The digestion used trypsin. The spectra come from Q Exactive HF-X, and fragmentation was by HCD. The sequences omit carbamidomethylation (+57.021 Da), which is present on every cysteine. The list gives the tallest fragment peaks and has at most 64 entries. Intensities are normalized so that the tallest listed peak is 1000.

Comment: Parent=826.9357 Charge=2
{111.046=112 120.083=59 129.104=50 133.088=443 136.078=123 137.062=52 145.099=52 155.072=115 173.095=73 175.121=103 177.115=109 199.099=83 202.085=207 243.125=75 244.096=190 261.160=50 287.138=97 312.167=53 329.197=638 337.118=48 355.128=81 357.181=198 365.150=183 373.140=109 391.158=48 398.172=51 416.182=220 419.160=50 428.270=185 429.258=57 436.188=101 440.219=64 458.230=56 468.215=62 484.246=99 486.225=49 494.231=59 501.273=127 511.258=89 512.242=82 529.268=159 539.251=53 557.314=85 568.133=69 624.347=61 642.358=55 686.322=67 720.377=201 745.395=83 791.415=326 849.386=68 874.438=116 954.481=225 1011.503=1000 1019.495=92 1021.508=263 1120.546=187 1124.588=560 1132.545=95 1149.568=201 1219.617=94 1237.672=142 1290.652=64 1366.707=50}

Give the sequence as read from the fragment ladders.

The uncharged mass of the precursor at m/z 826.9357 (2+) is 1651.857 Da.

The y series is read from the C-terminus and starts from water plus a proton (19.018):
y1 175.121: +156.103 = R
y3 329.197: +154.076 = a gap that fits G + P (order open)
y4 428.270: +99.073 = V
y5 557.314: +129.044 = E
y6 720.377: +163.063 = Y
y7 791.415: +71.038 = A
y8 954.481: +163.066 = Y
y9 1011.503: +57.022 = G
y10 1124.588: +113.085 = L/I
y11 1237.672: +113.084 = L/I
y12 1366.707: +129.035 = E
Gap from the last y ion to MH+: 286.16 = a stretch of undetermined residues

The b series is read from the N-terminus and starts from a proton (1.007):
b2 173.095: +172.088 = a gap that fits A + T (order open)
b3 287.138: +114.043 = N
b4 416.182: +129.044 = E
b5 529.268: +113.086 = L/I
b6 642.358: +113.090 = L/I

Putting the steps together: <172.088>NELLGYAYEV<154.076>R. This is not a full sequence. L is written for L/I.

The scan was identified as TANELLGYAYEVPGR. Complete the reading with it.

TA weighs 172.085, for the gap of 172.088.
PG weighs 154.074, for the gap of 154.076.
Its calculated mass is 1651.821 Da, and the precursor gives 1651.857.

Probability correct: 90%
Peaks accounted for: 1011.503 -> y9+; 329.197 -> y3+; 1124.588 -> y10+; 791.415 -> y7+; 954.481 -> y8+; 416.182 -> b4+; 720.377 -> y6+; 357.181 -> internal NEL; 244.096 -> internal NE; 428.270 -> y4+; 529.268 -> b5+; 1237.672 -> y11+; 501.273 -> a5+; 136.078 -> imm(Y); 175.121 -> y1+; 287.138 -> b3+; 511.258 -> b5-H2O+; 557.314 -> y5+; 512.242 -> b5-NH3+; 173.095 -> b2+; 624.347 -> b6-H2O+; 642.358 -> b6+; 312.167 -> y3-NH3+; 145.099 -> a2+; 398.172 -> b4-H2O+; 1366.707 -> y12+
Probably mixed in: SNYAVTGLYFYDNK, 2+, precursor 827.90. Ions: 202.085 -> b2+; 261.160 -> y2+; 365.150 -> b3+; 436.188 -> b4+; 539.251 -> y4+; 686.322 -> y5+; 849.386 -> y6+; 1019.495 -> y8+; 1120.546 -> y9+; 1219.617 -> y10+; 1290.652 -> y11+